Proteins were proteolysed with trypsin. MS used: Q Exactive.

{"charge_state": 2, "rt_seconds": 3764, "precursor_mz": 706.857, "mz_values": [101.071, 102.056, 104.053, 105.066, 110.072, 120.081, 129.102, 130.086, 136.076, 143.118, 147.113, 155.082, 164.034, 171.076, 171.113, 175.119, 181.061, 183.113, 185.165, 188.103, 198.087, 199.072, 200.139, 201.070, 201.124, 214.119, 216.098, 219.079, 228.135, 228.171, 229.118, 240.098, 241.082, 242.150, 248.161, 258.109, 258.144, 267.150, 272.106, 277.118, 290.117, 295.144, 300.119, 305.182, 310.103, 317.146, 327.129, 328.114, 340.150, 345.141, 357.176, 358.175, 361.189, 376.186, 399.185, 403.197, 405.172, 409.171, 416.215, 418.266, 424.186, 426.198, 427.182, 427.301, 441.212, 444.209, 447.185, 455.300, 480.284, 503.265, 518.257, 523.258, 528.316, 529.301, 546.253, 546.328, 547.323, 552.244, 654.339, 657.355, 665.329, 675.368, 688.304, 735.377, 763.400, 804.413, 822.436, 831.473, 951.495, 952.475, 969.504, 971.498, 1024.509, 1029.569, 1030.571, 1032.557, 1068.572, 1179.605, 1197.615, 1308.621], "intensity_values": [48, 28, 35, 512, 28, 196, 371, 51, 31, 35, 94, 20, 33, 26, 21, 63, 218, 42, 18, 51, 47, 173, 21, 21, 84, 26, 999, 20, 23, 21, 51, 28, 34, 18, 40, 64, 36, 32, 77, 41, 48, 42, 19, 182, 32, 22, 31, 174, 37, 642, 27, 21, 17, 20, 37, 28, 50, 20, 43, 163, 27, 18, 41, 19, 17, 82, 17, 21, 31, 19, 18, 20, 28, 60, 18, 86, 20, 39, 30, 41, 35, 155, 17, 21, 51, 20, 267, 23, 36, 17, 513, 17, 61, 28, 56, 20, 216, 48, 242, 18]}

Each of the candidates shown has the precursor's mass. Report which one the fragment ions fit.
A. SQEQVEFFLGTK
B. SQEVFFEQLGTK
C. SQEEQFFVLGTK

B, i.e. SQEVFFEQLGTK. b and y ion matches: 8 for A, 13 for B and 8 for C.

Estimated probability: 0.99
Ion assignments:
* 147.113 = y1
* 248.161 = y2
* 305.182 = y3
* 418.266 = y4
* 546.328 = y5
* 675.368 = y6
* 822.436 = y7
* 969.504 = y8
* 1068.572 = y9
* 1197.615 = y10
* 216.098 = b2
* 345.141 = b3
* 444.209 = b4
* 129.102 = y1-H2O
* 130.086 = y1-NH3
* 528.316 = y5-H2O
* 529.301 = y5-NH3
* 657.355 = y6-H2O
* 951.495 = y8-H2O
* 952.475 = y8-NH3
* 1179.605 = y10-H2O
* 654.339 = y11-H2O++
* 198.087 = b2-H2O
* 199.072 = b2-NH3
* 327.129 = b3-H2O
* 328.114 = b3-NH3
* 426.198 = b4-H2O
* 427.182 = b4-NH3
* 188.103 = a2
* 317.146 = a3
* 416.215 = a4
* 143.118 = internal LG-CO
* 171.113 = internal LG
* 201.124 = internal EV-CO
* 229.118 = internal EV
* 240.098 = internal QE-H2O
* 242.150 = internal QL
* 258.109 = internal QE
* 267.150 = internal FF-CO
* 277.118 = internal FE
* 295.144 = internal FF
* 357.176 = internal QEV
* 358.175 = internal EVF-H2O
* 376.186 = internal EVF
* 424.186 = internal FFE
* 523.258 = internal EVFF
* 552.244 = internal FFEQ
* 101.071 = Q immonium
* 102.056 = E immonium
* 120.081 = F immonium